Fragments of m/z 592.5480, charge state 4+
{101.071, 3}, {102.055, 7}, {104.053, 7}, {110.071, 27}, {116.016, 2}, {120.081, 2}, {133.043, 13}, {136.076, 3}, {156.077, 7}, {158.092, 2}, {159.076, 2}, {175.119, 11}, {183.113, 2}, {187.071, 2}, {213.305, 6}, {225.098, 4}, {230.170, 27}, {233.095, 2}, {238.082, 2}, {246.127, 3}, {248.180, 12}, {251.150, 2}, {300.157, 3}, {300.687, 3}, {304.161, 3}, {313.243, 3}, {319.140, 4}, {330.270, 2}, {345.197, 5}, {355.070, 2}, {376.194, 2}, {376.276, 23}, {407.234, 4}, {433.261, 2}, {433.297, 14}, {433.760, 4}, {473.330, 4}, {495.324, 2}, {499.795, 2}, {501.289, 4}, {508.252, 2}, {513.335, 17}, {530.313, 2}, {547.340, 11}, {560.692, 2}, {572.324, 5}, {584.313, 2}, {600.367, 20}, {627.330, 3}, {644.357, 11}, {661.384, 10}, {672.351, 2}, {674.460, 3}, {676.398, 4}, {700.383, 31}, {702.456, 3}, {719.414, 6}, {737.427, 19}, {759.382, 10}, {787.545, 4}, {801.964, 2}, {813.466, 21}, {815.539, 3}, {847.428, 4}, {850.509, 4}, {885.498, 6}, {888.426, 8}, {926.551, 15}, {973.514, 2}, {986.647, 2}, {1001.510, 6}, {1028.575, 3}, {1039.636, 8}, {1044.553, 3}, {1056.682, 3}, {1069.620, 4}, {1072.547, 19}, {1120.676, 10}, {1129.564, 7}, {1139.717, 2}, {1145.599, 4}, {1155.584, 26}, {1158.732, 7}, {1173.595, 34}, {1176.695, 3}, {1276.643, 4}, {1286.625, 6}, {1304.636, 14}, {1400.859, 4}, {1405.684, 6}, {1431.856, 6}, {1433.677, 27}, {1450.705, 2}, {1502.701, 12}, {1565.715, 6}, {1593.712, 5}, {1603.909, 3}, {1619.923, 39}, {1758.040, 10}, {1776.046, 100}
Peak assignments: 376.28 -> y(1); 433.30 -> y(2); 547.34 -> y(3); 661.38 -> y(4); 644.36 -> b(3); 759.38 -> b(4); 888.43 -> b(5); 1001.51 -> b(6); 1072.55 -> b(7); 1173.60 -> b(8); 1304.64 -> b(9); 1433.68 -> b(10); 1593.71 -> b(11); 530.31 -> y(3)-NH3; 627.33 -> b(3)-NH3; 1155.58 -> b(8)-H2O; 1286.63 -> b(9)-H2O; 973.51 -> a(6); 1044.55 -> a(7); 1145.60 -> a(8); 1276.64 -> a(9); 1405.68 -> a(10); 1565.72 -> a(11); 102.06 -> imm. E; 104.05 -> imm. M; 133.04 -> imm. C(cam); 230.17 -> whole tag
Peptide: [TMT6plex]-EREDEIATMEC[Carbamidomethyl]INNGK[TMT6plex]
Assignment confidence: secure
Mods: a TMT 6/10/11-plex tag on the N-terminus, carbamidomethylation on C11 and a TMT 6/10/11-plex tag on K16 | Elemental formula: C91[13C]8H165N25[15N]2O35S2 | Error: +0.7 ppm | Intensity explained: 36% | Bonds covered: 13 of 15 | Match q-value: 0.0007 | Protein: 4-trimethylaminobutyraldehyde dehydrogenase (ALDH9A1, P49189) | Position in protein: 86-101 | Organism: Homo sapiens | Measured neutral mass: 2366.163 Da | Stretches of unproven order: E1-E3

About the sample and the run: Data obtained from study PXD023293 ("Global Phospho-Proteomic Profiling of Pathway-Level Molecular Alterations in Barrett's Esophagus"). Sample species: Homo sapiens. The sample: material: esophageal biopsy; multiplexed: Barrett's esophagus, paired adjacent normal and non-Barrett's control biopsies. Digested with trypsin. MS instrument: Q Exactive HF-X. Note that fragments of known charge are reported as if singly charged.